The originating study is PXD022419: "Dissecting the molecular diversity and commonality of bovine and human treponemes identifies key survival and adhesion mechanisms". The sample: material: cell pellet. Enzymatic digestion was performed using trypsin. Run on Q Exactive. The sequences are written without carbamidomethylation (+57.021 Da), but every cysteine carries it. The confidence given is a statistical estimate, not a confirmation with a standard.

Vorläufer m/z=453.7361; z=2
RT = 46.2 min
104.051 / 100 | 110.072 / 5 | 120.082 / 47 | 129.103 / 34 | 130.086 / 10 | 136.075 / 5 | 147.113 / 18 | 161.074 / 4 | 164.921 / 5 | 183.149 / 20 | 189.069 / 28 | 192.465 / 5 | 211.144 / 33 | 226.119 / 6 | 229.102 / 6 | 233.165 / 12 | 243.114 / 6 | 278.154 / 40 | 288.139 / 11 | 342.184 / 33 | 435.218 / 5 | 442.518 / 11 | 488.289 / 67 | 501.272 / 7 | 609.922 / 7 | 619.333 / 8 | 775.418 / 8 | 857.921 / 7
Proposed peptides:
* MGVMPIMK | confident
Modifications: none | Molecular formula: C39H71N9O9S3 | Theoretical neutral mass: 905.4537 Da | Share of listed intensity explained: 76% | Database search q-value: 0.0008 | Protein match: Multidrug-efflux transporter (HMPREF9195_02028, A0AA87TE65) | Protein positions: 16-23
Peak identities:
* 147.113 = y1
* 278.154 = y2
* 488.289 = y4
* 619.333 = y5
* 775.418 = y7
* 189.069 = b2
* 288.139 = b3
* 129.103 = y1-H2O
* 130.086 = y1-NH3
* 161.074 = a2
* 183.149 = int(PI-CO)
* 211.144 = int(PI)
* 229.102 = int(MP)
* 342.184 = int(MPI)
* 104.051 = Imm-M